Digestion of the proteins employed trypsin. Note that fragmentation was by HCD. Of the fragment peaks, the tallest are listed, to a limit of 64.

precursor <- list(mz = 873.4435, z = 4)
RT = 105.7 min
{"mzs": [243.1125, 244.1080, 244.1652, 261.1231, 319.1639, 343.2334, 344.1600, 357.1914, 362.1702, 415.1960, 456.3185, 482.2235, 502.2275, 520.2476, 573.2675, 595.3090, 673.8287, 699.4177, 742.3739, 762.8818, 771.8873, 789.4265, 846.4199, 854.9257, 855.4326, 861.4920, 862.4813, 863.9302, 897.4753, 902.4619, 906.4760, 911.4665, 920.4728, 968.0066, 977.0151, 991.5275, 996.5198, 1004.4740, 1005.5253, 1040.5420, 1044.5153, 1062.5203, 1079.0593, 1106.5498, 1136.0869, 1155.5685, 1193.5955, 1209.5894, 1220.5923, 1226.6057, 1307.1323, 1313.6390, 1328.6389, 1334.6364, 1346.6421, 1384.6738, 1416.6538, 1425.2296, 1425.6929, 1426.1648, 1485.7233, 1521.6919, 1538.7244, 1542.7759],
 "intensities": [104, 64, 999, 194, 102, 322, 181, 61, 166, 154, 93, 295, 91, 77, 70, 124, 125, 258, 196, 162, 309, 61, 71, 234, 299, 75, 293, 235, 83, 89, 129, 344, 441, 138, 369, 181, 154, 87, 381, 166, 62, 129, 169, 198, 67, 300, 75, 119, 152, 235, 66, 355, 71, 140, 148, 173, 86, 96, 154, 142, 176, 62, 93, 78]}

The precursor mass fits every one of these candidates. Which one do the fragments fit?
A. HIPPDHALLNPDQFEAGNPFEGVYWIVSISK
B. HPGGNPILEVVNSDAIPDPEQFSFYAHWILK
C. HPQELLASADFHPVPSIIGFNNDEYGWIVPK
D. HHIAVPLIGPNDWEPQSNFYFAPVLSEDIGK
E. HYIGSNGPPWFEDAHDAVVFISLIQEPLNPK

It's C: HPQELLASADFHPVPSIIGFNNDEYGWIVPK.

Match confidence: 0.99
Peak labels:
y2	244.1652
b17(2+)	920.4728
b19(2+)	1005.5253
b18(2+)	977.0151
b17-H2O(2+)	911.4665
y3	343.2334
b14(2+)	771.8873
b16-H2O(2+) M+1	855.4326
y7	862.4813
y6	699.4177
b16(2+)	863.9302
b16-H2O(2+)	854.9257
y9	1106.5498
y8	991.5275
b20(2+)	1079.0593
b14-H2O(2+)	762.8818
b19-H2O(2+)	996.5198
b13-H2O	1425.6929
y10	1220.5923
b12	1346.6421
y11	1334.6364
b18-H2O(2+)	968.0066
b10	1062.5203
b12(2+)	673.8287
b11	1209.5894
y4	456.3185
y13	1538.7244
b26-NH3(2+)	1416.6538
b14	1542.7759
b12-H2O	1328.6389
b21(2+)	1136.0869
int(GW)	244.1080
b10-H2O	1044.5153
y13-NH3	1521.6919
int(GWI)	357.1914
b7	789.4265